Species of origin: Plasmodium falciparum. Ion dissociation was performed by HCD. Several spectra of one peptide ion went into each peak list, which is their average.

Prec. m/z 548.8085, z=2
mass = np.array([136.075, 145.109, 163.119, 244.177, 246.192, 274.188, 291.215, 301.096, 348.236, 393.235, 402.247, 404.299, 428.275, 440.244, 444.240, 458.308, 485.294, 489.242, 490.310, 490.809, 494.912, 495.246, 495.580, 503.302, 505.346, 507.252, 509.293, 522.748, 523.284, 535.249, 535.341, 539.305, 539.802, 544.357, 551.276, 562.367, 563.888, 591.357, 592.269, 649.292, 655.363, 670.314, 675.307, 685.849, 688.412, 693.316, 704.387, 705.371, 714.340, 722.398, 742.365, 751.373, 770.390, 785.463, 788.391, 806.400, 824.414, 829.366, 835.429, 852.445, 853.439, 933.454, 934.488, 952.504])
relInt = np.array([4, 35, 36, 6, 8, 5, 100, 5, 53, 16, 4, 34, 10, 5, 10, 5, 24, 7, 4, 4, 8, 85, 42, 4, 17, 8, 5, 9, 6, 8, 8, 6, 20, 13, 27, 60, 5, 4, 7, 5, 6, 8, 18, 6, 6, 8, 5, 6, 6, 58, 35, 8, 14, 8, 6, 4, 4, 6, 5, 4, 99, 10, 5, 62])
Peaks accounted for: 291.215 is y1 +K[+144.1021]; 404.299 is y2 +I; 505.346 is y3 +T; 562.367 is y4 +G; 722.398 is y5 +C[+57.0215]; 853.439 is y6 +M; 244.177 is b1 +[+144.1021]-V; 535.249 is b3 +MC[+57.0215]; 592.269 is b4 +G; 693.316 is b5 +T; 806.400 is b6 +I; 274.188 is y1-NH3; 544.357 is y4-H2O; 704.387 is y5-H2O; 705.371 is y5-NH3; 835.429 is y6-H2O; 675.307 is b5-H2O; 788.391 is b6-H2O; 507.252 is a3; 539.802 is p-H2O++; 145.109 is whole tag
Ranking:
- [+144.1021]-VMC[+57.0215]GTIK[+144.1021] (very strong)
Bond coverage: 6 of 6